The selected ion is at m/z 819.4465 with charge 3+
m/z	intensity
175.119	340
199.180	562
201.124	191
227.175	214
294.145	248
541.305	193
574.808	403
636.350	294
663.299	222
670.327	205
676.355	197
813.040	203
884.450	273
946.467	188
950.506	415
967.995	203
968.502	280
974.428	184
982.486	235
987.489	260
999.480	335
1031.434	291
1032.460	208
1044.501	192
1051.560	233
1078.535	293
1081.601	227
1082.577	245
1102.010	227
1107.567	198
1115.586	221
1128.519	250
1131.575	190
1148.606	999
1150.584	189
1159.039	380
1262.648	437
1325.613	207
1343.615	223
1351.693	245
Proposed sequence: LIGDAAKNQVALNPTNTVFDAKR [high]
PTMs: none | Formula: C107H178N32O34 | Bond coverage: 9 of 22 | Measured neutral mass: 2455.318 Da
Peak labels: 175.119 [y(1)], 636.350 [y(5)], 950.506 [y(8)], 1051.560 [y(9)], 1148.606 [y(10)], 574.808 [y(10) 2+], 1262.648 [y(11)], 1115.586 [y(21) 2+], 227.175 [b(2)], 541.305 [b(6)], 1081.601 [b(11)], 1131.575 [y(10)-NH3], 199.180 [a(2)], 201.124 [int TV]

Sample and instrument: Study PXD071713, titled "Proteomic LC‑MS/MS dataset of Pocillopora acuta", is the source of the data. Taxon: Pocillopora acuta. Sample conditions: material: whole larvae (pool of 10); time: planula larva. Protease for the digest: trypsin. Peptides were fragmented with HCD and the spectra were recorded on Q Exactive HF.